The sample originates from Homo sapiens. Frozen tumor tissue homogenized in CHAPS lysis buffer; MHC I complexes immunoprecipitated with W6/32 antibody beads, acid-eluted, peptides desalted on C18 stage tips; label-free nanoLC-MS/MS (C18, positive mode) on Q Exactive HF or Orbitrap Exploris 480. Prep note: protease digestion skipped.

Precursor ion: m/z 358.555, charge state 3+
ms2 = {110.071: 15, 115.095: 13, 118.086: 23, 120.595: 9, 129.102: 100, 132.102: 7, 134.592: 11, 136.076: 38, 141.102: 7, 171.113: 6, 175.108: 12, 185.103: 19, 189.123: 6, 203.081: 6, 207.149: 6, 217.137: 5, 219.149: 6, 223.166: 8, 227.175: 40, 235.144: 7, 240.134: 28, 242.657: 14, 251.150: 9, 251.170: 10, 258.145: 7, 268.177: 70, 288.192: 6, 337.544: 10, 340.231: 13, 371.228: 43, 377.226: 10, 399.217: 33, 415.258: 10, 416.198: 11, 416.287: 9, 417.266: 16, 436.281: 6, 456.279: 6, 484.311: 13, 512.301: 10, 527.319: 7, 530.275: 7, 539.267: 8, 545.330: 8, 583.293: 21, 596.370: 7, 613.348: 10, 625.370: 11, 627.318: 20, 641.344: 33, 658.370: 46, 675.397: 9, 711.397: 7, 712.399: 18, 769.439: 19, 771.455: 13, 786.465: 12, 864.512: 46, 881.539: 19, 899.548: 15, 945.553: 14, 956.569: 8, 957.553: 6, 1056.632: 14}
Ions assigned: 118.086 y1 +V; 175.108 y2 +G; 288.192 y3 +L; 416.287 y4 +K; 545.330 y5 +E; 945.553 y8 +RML; 658.370 b5; 786.465 b6 +K; 899.548 b7 +L; 956.569 b8 +G; 527.319 y5-H2O; 268.177 b2-NH3; 134.592 b2-NH3^2; 399.217 b3-NH3; 512.301 b4-NH3; 641.344 b5-NH3; 769.439 b6-NH3; 881.539 b7-H2O; 371.228 int(LEK); 484.311 int(LEKL); 530.275 int(RMLE)
Possible peptides:
* KRMLEKLGV (99%)
Molecular formula: C47H88N14O12S
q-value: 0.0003
From protein: Allograft inflammatory factor 1 (AIF1, P55008)
Neutral mass: 1072.643 Da
Order taken from the database: R2-L4